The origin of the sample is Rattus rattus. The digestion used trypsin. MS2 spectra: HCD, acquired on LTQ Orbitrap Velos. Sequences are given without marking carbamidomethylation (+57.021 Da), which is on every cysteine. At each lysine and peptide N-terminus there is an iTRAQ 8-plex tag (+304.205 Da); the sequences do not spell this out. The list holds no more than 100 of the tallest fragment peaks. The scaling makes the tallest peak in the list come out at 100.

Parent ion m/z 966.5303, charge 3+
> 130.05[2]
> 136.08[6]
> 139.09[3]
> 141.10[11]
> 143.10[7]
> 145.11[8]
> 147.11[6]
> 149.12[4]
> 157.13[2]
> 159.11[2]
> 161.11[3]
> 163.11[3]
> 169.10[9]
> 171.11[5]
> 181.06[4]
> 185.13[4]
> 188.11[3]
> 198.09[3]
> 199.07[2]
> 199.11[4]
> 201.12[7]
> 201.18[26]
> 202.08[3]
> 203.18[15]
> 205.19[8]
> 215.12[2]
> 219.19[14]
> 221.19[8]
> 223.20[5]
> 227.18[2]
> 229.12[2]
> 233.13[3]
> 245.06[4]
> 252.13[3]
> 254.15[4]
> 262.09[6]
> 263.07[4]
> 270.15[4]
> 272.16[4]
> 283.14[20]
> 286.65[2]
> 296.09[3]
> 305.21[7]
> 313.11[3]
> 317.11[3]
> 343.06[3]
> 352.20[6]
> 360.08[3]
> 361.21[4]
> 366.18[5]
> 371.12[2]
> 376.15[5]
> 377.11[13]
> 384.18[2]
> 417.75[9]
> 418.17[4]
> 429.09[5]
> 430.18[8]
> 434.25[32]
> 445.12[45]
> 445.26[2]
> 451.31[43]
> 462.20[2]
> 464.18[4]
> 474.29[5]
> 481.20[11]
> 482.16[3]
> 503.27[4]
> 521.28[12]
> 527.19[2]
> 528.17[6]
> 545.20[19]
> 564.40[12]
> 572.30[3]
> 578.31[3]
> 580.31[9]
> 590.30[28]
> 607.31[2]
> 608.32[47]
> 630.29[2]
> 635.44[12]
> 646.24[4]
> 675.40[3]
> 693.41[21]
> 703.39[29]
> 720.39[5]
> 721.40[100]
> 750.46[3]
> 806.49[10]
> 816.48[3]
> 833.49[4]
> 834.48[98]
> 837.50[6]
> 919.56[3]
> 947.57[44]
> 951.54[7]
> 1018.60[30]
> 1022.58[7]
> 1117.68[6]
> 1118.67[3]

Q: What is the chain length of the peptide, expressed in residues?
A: Residues: 22.

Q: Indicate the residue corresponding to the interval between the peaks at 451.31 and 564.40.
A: The gap equals 113.09 and corresponds to leucine or isoleucine (L/I), which has a residue mass of 113.08.

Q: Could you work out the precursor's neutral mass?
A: First m/z − 1.00728, then × 3: 2896.569 Da.

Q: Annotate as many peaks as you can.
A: 451.31 [y(1)] | 564.40 [y(2)] | 635.44 [y(3)] | 750.46 [y(4)] | 837.50 [y(5)] | 951.54 [y(6)] | 1022.58 [y(7)] | 434.25 [b(1)] | 521.28 [b(2)] | 608.32 [b(3)] | 721.40 [b(4)] | 834.48 [b(5)] | 947.57 [b(6)] | 1018.60 [b(7)] | 1117.68 [b(8)] | 503.27 [b(2)-H2O] | 590.30 [b(3)-H2O] | 703.39 [b(4)-H2O] | 816.48 [b(5)-H2O] | 693.41 [a(4)] | 806.49 [a(5)] | 919.56 [a(6)] | 141.10 [PA-CO internal] | 157.13 [LA-CO internal] | 169.10 [PA internal] | 171.11 [AV internal] | 185.13 [LA internal] | 199.11 [TP internal] | 201.12 [SL internal] | 202.08 [NS internal] | 227.18 [LI internal] | 229.12 [DL internal] | 252.13 [TPA-H2O internal] | 254.15 [AVT-H2O internal] | 262.09 [NM[+15.9949] internal] | 263.07 [M[+15.9949]D internal] | 270.15 [TPA internal] | 272.16 [AVT internal] | 283.14 [PAN internal] | 317.11 [NSD internal] | 376.15 [M[+15.9949]DL internal] | 377.11 [NM[+15.9949]D internal] | 384.18 [TPAN internal] | 430.18 [PANM[+15.9949] internal] | 545.20 [PANM[+15.9949]D internal] | 305.21 [whole tag] | 1118.67 [b(8) M+1]

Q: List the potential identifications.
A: ESSLILAVTPANM[+15.9949]DLANSDALK
Match confidence: 99%
Lower-ranked matches: none